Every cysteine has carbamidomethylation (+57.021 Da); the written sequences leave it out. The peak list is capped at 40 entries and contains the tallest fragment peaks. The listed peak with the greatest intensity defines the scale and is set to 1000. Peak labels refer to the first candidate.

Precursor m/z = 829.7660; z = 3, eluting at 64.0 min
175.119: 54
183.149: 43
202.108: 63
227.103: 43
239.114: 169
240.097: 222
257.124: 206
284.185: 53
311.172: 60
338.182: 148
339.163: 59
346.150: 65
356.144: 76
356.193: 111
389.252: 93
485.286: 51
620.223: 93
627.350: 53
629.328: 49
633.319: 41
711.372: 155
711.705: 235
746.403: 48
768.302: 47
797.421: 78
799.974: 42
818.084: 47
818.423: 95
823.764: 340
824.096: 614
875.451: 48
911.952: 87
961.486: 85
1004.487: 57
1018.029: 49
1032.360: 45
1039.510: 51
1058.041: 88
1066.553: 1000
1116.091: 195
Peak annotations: 175.119: y1; 389.252: y3; 633.319: y5; 746.403: y6; 875.451: y7; 1004.487: y8; 797.421: y13^2; 911.952: y15^2; 961.486: y16^2; 1018.029: y17^2; 1066.553: y18^2; 711.372: y18^3; 1116.091: y19^2; 257.124: b2; 356.193: b3; 1058.041: y18-NH3^2; 239.114: b2-H2O; 240.097: b2-NH3; 338.182: b3-H2O; 339.163: b3-NH3; 823.764: precursor-H2O^3; 824.096: precursor-NH3^3; 711.705: y18^3 isotope
Assignment: QQVPLVNDRFSAKEELEDLTR
Estimated confidence: 0.99
Other contenders: -
Modifications: none
Elemental formula: C107H175N31O37
Intensity explained: 81%
Backbone bonds with an ion: 12 of 20
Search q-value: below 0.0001
Source protein: Cytochrome b559 subunit alpha (psbE, D1J7D5)
Species: Ectocarpus siliculosus
Measured neutral mass: 2486.276 Da

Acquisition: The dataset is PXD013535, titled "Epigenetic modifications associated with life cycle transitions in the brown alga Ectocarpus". The sample comes from Ectocarpus siliculosus. Sample details: strain: Ec32; material: histones from isolated nuclei; extract: acid-extracted histones, SDS-PAGE gel band, protease digest. Protein cleavage by trypsin. MS/MS on Q Exactive HF-X, fragmentation by HCD.